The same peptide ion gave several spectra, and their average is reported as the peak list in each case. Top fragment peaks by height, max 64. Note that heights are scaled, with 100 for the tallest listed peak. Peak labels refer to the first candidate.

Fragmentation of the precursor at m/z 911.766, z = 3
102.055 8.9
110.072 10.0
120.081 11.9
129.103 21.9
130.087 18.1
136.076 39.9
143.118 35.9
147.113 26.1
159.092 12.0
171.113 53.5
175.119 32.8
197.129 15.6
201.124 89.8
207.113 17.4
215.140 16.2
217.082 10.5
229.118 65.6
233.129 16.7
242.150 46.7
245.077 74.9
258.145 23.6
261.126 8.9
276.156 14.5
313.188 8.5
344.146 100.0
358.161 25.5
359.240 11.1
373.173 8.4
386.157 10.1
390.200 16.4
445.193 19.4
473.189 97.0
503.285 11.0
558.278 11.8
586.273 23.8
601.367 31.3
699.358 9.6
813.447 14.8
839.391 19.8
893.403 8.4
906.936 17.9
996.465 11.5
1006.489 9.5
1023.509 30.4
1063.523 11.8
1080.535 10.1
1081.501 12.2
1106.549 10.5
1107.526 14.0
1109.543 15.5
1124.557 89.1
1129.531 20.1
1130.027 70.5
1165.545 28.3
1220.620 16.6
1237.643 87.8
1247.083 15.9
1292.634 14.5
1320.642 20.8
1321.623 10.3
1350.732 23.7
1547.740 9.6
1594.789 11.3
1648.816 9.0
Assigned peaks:
1124.56  y10
171.11  b2
242.15  b3
136.08  imm. Y
143.12  a2
175.12  y1
601.37  y5
1023.51  y9
1129.53  y19++
1107.53  y10-NH3
159.09  imm. W
359.24  y3
1106.55  y10-H2O
1006.49  y9-NH3
102.06  imm. E
Match: GLAYAPYADLVWC[+57.0215]ETSTPDLELAR + a sodium ion in place of a proton (+21.982 Da) (site open), probability 0.90
Source protein: Isocitrate lyase (aceA, P0A9G6)

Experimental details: Organism(s): Escherichia coli. Ion dissociation was performed by HCD.